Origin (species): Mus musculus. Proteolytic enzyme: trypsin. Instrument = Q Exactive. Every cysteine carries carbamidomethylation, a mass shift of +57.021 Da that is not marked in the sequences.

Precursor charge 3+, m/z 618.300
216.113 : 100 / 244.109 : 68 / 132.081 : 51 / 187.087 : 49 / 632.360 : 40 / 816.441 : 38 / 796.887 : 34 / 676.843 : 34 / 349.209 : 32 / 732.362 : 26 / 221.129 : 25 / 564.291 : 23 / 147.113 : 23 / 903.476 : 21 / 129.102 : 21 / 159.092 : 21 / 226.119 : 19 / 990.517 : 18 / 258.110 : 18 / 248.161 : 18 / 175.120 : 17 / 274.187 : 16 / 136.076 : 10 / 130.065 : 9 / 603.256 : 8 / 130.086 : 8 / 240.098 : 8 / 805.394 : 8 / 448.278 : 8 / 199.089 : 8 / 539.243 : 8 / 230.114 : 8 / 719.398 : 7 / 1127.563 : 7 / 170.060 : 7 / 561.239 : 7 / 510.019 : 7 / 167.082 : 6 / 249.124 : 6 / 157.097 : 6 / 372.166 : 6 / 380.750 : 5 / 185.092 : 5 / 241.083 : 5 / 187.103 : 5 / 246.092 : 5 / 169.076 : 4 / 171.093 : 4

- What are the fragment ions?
  147.113: y1
248.161: y2
349.209: y3
448.278: y4
632.360: y6
719.398: y7
816.441: y8
903.476: y9
990.517: y10
1127.563: y11
564.291: y11^2+
676.843: y13^2+
805.394: y15^2+
244.109: b2
372.166: b3
129.102: y1-18
130.086: y1-17
732.362: y14-18^2+
796.887: y15-17^2+
216.113: a2
157.097: SP-28 internal
167.082: SP-18 internal
185.092: SP internal
226.119: PQ internal
230.114: QE-28 internal
240.098: QE-18 internal
258.110: QE internal
159.092: W immonium

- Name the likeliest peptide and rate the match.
  - GWQEPQHSSPSPSVTTK | secure

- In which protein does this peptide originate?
  Tyrosine-protein phosphatase non-receptor type 13 (Ptpn13, Q64512), residues 1263 to 1279.